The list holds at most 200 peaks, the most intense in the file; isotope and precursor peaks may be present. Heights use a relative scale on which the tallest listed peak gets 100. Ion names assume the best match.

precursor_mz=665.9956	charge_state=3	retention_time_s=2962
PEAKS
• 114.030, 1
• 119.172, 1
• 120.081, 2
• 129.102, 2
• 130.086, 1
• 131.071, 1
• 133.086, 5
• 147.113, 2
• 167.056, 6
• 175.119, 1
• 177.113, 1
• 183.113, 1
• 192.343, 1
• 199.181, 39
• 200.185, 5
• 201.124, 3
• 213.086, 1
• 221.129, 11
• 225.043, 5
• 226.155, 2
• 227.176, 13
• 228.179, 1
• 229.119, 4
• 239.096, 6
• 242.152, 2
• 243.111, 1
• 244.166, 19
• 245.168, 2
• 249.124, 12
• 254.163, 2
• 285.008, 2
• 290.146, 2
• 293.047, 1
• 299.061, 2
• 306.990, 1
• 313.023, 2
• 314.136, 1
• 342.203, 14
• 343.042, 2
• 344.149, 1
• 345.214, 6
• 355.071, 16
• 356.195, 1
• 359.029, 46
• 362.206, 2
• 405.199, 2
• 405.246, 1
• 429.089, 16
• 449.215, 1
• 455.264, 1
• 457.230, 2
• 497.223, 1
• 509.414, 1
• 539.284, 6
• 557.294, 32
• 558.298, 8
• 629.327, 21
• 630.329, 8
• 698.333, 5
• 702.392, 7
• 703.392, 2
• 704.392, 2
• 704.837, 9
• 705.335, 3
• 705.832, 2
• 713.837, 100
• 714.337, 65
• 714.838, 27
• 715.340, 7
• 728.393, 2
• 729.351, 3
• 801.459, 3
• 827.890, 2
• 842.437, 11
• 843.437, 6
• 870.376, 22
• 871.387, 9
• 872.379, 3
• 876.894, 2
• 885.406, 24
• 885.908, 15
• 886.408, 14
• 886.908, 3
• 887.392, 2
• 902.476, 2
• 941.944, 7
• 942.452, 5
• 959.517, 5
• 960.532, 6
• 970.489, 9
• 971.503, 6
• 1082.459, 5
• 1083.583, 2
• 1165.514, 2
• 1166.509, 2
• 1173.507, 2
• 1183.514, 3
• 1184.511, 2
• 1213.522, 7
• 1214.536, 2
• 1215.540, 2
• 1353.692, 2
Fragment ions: y1+ (147.113) | y2+ (244.166) | y3+ (345.214) | y5+ (557.294) | y11+ (1173.507) | y13++ (713.837) | y15++ (827.890) | y16++ (885.406) | y17++ (941.944) | b2+ (227.176) | b3+ (342.203) | y1-H2O+ (129.102) | y1-NH3+ (130.086) | y2-H2O+ (226.155) | y5-H2O+ (539.284) | y13-H2O++ (704.837) | a2+ (199.181) | internal LD-CO (201.124) | internal DP (213.086) | internal LD (229.119) | internal PR (254.163) | internal PDT (314.136) | internal DLD (344.149) | internal LDLD (457.230) | internal PRPTMD (698.333) | a2+ isotope (200.185) | b2+ isotope (228.179) | y2+ isotope (245.168) | y5+ isotope (558.298) | y13-H2O++ isotope (705.335) | y13-H2O++ 2nd isotope (705.832) | y13++ isotope (714.337) | y13++ 2nd isotope (714.838) | y13++ 3rd isotope (715.340) | y16++ isotope (885.908) | y16++ 2nd isotope (886.408) | y16++ 3rd isotope (886.908) | y17++ isotope (942.452)
ID: LLDLDPRPTMDGDPDTPK (prob. 99%)
Modified residues: none
Formula: C85H138N22O31S
Monoisotopic mass: 1994.9619 Da
Error: +1.5 ppm
Explained intensity: 59%
Bond coverage: 9 of 17
Organism: Homo sapiens
Measured neutral mass: 1994.965 Da
Residues whose order the peaks leave open: L4-D5, P6-R7, P8-D13, P14-D15

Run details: The sample was prepared from Homo sapiens. The digesting enzyme was trypsin. MS2 fragmentation method: HCD.